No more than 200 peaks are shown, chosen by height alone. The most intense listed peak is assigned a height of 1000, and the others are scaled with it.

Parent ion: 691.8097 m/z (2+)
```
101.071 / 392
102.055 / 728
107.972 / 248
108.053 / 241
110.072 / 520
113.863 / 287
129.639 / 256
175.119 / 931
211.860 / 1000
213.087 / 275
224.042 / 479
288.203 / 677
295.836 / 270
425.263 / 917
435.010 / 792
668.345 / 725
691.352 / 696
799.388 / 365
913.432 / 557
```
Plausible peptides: {"(pyro)-QTEQNMNEHLR": "99%"}
Mods: cyclisation to pyroglutamate on the N-terminus; Calculated monoisotopic mass: 1381.6045 Da; Error: +0.3 ppm; Matched intensity: 59%; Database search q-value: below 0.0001; Observed mass: 1381.605 Da
Peaks accounted for: 175.12 y1 | 425.26 y3 | 102.06 immonium E | 668.35 y5 | 288.20 y2 | 913.43 y7 | 110.07 immonium H | 101.07 immonium Q | 799.39 y6 | 213.09 b2

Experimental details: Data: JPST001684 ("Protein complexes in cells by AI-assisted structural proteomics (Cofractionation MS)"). Biological source: Bacillus subtilis subsp. subtilis str. 168. Conditions of this sample: strain: 168. Digested with trypsin. Acquisition was done on Q Exactive.